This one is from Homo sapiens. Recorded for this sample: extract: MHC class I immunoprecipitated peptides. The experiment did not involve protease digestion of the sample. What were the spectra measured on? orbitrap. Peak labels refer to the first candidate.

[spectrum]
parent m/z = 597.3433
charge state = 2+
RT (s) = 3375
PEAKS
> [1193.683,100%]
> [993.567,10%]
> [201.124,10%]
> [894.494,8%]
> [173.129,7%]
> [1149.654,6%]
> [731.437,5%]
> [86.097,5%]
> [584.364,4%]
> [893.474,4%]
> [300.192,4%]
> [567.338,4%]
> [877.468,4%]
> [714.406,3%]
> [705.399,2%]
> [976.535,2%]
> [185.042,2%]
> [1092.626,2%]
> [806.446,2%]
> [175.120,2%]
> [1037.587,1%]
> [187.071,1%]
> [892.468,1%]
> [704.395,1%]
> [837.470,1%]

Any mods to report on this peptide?
No.

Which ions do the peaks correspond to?
m/z 175.120: y1 +R
m/z 584.364: y5
m/z 731.437: y6 +F
m/z 894.494: y7 +Y
m/z 993.567: y8 +V
m/z 1092.626: y9 +V
m/z 201.124: b2 +TV
m/z 300.192: b3 +V
m/z 806.446: b7
m/z 567.338: y5-NH3
m/z 714.406: y6-NH3
m/z 877.468: y7-NH3
m/z 976.535: y8-NH3
m/z 173.129: a2
m/z 1193.683: p

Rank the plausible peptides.
* TVVYFPVRGR (99%)

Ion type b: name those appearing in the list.
b2, b3 and b7.

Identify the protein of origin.
Glutathione S-transferase P (GSTP1, P09211), residues 5 to 14.